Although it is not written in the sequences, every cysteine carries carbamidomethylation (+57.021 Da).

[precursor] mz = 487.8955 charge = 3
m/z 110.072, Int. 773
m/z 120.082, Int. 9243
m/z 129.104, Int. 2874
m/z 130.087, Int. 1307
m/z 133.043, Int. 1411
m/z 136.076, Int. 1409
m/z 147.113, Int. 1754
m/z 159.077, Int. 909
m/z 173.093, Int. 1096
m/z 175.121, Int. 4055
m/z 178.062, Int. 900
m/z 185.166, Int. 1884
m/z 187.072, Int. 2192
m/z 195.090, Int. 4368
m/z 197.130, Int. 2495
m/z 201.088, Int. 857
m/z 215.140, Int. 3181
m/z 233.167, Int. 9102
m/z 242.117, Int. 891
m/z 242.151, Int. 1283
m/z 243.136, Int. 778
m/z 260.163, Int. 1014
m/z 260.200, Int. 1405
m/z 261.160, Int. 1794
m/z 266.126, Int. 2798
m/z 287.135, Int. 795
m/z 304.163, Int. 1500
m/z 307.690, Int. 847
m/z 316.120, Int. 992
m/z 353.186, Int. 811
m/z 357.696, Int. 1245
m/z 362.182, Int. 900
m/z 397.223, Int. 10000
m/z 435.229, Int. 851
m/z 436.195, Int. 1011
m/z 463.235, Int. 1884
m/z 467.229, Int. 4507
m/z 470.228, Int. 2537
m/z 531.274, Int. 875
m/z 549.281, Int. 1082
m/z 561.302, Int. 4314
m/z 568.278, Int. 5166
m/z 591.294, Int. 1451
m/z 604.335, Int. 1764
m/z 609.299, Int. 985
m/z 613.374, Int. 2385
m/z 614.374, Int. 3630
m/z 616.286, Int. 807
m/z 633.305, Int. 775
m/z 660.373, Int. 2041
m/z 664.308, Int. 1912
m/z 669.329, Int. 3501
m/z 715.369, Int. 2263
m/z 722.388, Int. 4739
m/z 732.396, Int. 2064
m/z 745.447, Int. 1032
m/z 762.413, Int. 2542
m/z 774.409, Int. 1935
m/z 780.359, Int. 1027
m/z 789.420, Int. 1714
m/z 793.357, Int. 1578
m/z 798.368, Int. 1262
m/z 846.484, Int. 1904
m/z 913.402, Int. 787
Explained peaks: 175.121 y1 +R; 304.163 y2 +E; 467.229 y3 +Y; 568.278 y4 +T; 669.329 y5 +T; 798.368 y6 +E; 913.402 y7 +D; 195.090 b2 +GH; 436.195 b5 +PGS; 549.281 b6 +L; 664.308 b7 +D; 793.357 b8 +E; 287.135 y2-NH3; 780.359 y6-H2O; 531.274 b6-H2O; 242.117 int(PGS); 470.228 int(PGSLD); 110.072 imm H; 136.076 imm Y
Proposed peptides:
1) GHPGSLDETTYER: 99%
Molecular formula: C61H92N18O24
Calculated mass: 1460.6532 Da
Precursor mass error: +7.8 ppm
Intensity explained: 28%
Bonds covered: 9 of 12
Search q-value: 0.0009
Residues whose order the peaks leave open: G1-H2, P3-S5

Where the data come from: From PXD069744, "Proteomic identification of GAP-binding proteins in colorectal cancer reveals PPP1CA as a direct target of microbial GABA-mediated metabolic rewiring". The sample was prepared from Homo sapiens. Recorded for this sample: strain: RKO; material: cell lysate; health: colorectal cancer; treatment: glyceraldehyde 3-phosphate. Cleaved with trypsin. Acquisition details: instrument Orbitrap Fusion Lumos, fragmentation HCD.